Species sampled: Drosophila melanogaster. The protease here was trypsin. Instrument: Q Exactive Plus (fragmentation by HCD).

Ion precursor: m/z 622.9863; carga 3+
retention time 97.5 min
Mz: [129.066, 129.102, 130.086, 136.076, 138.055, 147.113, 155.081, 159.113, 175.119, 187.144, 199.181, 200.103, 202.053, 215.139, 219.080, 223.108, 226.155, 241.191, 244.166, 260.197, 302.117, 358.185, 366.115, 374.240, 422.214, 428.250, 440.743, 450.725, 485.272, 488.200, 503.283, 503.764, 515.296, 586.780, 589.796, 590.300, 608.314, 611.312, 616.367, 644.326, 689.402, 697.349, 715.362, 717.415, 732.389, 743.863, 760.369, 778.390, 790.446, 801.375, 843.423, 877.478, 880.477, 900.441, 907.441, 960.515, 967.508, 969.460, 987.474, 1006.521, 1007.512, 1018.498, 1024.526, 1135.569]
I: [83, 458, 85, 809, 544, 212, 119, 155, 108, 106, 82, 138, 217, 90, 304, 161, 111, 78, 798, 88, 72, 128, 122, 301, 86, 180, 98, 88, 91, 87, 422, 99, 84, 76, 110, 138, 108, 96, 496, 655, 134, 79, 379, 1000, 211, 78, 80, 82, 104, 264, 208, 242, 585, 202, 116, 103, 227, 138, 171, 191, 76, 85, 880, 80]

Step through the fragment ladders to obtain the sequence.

Precursor: m/z 622.9863; charge: 3+; neutral mass: 1865.937 Da.

y series from the C-terminal end, starting value H2O + H+ (19.018):
y1 147.113: +128.095 = K
y2 260.197: +113.084 = L/I
y3 374.240: +114.043 = N
y4 503.283: +129.043 = E
y5 616.367: +113.084 = L/I
y6 717.415: +101.048 = T
y7 880.477: +163.062 = Y
y8 967.508: +87.031 = S
y9 1024.526: +57.018 = G
From the last y ion to the intact peptide (MH+): 842.42 = a stretch of undetermined residues

b ladder, starting at 1.007 for a proton, read from the N-terminus:
b 428.250: +427.243 = a stretch of undetermined residues
b 644.326: +216.076 = a gap, perhaps D + T, or E + S
b 715.362: +71.036 = A
b 843.423: +128.061 = Q
b 900.441: +57.018 = G
b 987.474: +87.033 = S

Reading, N- to C-terminus: <gap 427.243><gap 216.076>AQGSYTLENLK (unresolved stretches are given as masses). Read L as L or I.

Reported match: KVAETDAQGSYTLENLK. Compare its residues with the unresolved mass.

427.243 Da is KVAE, whose residues add up to 427.243.
216.076 Da is TD, whose residues add up to 216.075.
Calculated mass 1865.937 Da; observed 1865.937 Da.

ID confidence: very strong, 99%
Ions assigned: 717.42 y6, 1024.53 y9, 136.08 Imm-Y, 644.33 b6, 880.48 y7, 616.37 y5, 129.10 y1-18, 503.28 y4, 715.36 b7, 374.24 y3, 967.51 y8, 147.11 y1, 843.42 b8, 900.44 b9, 1006.52 y9-18, 428.25 b4, 987.47 b10, 200.10 internal AQ, 969.46 b10-18, 358.19 b7(2+), 187.14 internal TL-28, 503.76 y9-18(2+), 440.74 y7(2+), 485.27 y4-18, 215.14 internal TL, 450.73 b9(2+), 260.20 y2, 422.21 b8(2+), 130.09 y1-17, 1135.57 y10-17, 697.35 b7-18, 1007.51 y9-17